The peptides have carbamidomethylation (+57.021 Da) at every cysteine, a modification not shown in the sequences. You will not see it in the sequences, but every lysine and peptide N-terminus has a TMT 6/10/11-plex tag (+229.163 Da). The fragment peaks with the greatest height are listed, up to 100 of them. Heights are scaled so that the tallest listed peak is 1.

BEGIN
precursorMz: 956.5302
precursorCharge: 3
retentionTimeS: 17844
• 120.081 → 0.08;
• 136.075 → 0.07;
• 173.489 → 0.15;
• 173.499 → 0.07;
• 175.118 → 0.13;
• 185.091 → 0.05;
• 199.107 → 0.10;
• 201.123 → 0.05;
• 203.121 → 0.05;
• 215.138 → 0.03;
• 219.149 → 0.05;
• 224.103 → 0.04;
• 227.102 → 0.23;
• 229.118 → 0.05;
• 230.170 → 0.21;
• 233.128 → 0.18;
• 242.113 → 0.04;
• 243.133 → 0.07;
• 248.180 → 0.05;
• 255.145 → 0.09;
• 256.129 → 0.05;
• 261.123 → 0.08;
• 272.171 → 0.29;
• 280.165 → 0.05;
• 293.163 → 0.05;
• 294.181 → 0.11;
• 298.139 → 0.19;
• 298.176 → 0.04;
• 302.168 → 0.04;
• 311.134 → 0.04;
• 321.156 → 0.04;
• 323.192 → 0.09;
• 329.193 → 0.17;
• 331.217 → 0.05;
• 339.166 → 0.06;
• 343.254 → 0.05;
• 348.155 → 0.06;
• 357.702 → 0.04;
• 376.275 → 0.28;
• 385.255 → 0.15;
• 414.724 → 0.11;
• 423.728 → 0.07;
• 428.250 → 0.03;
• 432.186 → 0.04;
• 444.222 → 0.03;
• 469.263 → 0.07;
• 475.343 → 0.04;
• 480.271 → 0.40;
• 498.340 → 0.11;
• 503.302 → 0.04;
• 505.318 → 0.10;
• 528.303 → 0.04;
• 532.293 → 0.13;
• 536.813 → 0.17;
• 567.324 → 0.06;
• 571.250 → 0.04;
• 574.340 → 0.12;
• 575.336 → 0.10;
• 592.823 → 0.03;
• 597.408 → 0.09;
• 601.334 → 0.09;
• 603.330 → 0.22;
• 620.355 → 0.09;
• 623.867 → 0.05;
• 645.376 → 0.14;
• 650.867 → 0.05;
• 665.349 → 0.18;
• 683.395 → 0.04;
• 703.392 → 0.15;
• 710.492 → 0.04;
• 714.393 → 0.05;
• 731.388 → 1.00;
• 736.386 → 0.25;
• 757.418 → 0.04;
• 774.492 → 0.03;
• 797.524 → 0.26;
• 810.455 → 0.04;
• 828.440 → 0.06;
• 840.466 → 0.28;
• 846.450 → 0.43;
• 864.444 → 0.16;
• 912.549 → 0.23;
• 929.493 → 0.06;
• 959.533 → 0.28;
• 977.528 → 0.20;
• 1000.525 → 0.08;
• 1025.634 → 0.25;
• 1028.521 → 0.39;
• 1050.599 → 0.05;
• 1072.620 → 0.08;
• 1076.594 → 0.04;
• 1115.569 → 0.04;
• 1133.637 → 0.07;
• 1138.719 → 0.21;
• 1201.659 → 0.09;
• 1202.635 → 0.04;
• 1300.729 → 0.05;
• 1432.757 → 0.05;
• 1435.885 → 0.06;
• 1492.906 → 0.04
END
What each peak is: immonium Y (136.075) | y(1)+ (175.118) | SGP-H2O internal (224.103) | whole tag (230.170) | SGP internal (242.113) | y(2)-NH3+ (255.145) | y(2)+ (272.171) | PSL-H2O internal (280.165) | PEA internal (298.139) | PSL internal (298.176) | b(1)+ (331.217) | PYS internal (348.155) | y(3)+ (385.255) | y(4)+ (498.340) | b(4)+ (532.293) | a(5)+ (575.336) | y(5)+ (597.408) | b(5)+ (603.330) | a(6)+ (703.392) | y(6)+ (710.492) | b(6)+ (731.388) | y(7)+ (797.524) | b(7)+ (828.440) | y(8)+ (912.549) | a(9)+ (1000.525) | y(9)+ (1025.634) | b(9)+ (1028.521) | y(10)+ (1138.719) | y(13)+ (1435.885) | y(14)+ (1492.906)
Assignment: TGGSAQPEAPYSGPSLLIDSLVLLPR
Confidence: 0.99
Alternative assignments: none close
PTMs: only the fixed ones
Formula: C126[13C]4H212N31[15N]O40
Precursor error: +1.6 ppm
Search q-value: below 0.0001
Precursor neutral mass: 2866.569 Da

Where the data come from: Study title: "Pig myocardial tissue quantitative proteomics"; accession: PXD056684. This one is from Sus scrofa domesticus. Recorded for this sample: strain: Large White; material: myocardial tissue. For digestion, trypsin was used. Instrument: Orbitrap Fusion (fragmentation by HCD).